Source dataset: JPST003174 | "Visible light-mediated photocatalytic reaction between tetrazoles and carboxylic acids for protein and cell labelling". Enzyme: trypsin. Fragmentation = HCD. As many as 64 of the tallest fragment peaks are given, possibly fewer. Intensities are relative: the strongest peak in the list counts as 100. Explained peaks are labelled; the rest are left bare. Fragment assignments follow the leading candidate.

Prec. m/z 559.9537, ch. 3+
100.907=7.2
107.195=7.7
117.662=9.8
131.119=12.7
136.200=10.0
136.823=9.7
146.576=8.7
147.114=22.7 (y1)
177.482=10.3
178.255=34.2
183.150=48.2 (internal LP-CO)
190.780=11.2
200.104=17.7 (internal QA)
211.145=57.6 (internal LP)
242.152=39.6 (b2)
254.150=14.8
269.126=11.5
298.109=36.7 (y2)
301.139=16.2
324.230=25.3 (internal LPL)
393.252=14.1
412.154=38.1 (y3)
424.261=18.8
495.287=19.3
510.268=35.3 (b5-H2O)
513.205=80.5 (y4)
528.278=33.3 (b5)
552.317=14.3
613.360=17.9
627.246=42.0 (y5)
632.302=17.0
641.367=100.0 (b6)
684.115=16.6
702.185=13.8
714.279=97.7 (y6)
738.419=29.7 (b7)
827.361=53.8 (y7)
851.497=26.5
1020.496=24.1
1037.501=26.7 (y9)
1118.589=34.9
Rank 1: LQQASLPLLSNTNC[+47.9847]K
Confidence: fairly high
PTMs: trioxidation on C14
Elemental formula: C69H120N20O26S
Calculated monoisotopic mass: 1676.8403 Da
Precursor error: -0.6 ppm
Bonds covered: 11 of 14
Residues the ladder does not order: L1-Q2, Q3-S5